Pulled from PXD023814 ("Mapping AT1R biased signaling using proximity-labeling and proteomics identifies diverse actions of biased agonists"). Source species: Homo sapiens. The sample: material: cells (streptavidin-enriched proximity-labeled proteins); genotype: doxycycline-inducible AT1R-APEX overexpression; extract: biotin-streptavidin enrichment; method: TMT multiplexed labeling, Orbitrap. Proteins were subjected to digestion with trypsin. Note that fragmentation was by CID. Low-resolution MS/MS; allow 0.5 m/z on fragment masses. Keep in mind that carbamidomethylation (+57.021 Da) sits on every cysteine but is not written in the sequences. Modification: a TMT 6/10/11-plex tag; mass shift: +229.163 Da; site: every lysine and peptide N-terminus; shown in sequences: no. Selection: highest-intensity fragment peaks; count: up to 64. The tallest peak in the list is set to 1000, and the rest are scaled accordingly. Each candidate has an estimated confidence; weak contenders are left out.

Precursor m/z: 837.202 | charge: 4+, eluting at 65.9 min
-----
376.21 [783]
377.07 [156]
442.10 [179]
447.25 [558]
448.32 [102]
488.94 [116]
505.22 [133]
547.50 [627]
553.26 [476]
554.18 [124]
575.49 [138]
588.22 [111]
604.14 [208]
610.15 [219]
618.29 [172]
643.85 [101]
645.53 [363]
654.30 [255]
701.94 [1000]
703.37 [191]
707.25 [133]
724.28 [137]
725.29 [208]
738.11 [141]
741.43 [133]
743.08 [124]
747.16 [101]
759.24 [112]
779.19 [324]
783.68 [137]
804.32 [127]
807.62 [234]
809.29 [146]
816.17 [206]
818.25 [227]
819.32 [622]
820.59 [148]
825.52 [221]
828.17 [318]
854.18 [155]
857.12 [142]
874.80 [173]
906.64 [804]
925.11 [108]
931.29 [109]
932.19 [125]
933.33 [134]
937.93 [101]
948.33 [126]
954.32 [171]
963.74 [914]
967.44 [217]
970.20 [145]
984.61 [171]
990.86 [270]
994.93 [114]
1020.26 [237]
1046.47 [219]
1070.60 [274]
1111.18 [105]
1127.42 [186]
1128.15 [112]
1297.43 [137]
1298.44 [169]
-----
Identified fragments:
ion	m/z
y1	376.21
y2	447.25
y3	610.15
y4	725.29
y14++	906.64
y15++	963.74
y17++	1070.60
b3	553.26
b17++	1046.47
b18++	1111.18
y4-H2O	707.25
y1 isotope	377.07
y2 isotope	448.32
b3 isotope	554.18
Best hit: LPIPESQVITINPELPVEEAAEDYAK with a sodium ion in place of a proton (+21.982 Da) (unlocalised)
Certainty: 90%
From protein: 6-phosphogluconolactonase (PGLS, O95336)
Taxon: Homo sapiens
Neutral mass: 3344.779 Da